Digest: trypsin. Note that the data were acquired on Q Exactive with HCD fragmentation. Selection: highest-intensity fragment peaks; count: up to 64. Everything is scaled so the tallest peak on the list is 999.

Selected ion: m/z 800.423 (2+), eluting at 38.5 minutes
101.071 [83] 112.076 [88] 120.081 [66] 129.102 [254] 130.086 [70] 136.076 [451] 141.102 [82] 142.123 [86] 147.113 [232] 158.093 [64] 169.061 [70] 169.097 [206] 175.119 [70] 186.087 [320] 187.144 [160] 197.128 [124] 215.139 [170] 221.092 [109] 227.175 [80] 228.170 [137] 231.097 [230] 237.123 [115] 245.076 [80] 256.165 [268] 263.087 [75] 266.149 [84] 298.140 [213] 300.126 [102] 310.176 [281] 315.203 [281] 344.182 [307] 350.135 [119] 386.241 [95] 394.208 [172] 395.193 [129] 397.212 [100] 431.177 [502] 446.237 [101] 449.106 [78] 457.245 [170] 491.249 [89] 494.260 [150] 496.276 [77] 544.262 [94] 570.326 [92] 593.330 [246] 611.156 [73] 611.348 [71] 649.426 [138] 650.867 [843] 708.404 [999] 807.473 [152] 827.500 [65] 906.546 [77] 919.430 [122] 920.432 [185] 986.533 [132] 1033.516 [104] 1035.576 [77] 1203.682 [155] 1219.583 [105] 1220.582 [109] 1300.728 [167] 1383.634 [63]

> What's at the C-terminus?
K, lysine.

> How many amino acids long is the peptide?
The peptide has 16 residues.

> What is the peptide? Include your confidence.
NANPPAEVVPPQAPAK [0.90]

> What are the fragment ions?
- immonium Q, 101.071
- y1-H2O, 129.102
- y1-NH3, 130.086
- y1, 147.113
- a2, 158.093
- b2-NH3, 169.061
- b2, 186.087
- PPA internal, 266.149
- PAE internal, 298.140
- y3, 315.203
- y4, 386.241
- PPQA internal, 394.208
- PPAE internal, 395.193
- PPAEV internal, 494.260
- PAEVV internal, 496.276
- y12-H2O++, 593.330
- y6, 611.348
- y13++, 650.867
- y7, 708.404
- y8, 807.473
- y9, 906.546
- y10, 1035.576
- y12, 1203.682
- y13, 1300.728

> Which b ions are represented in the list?
b2.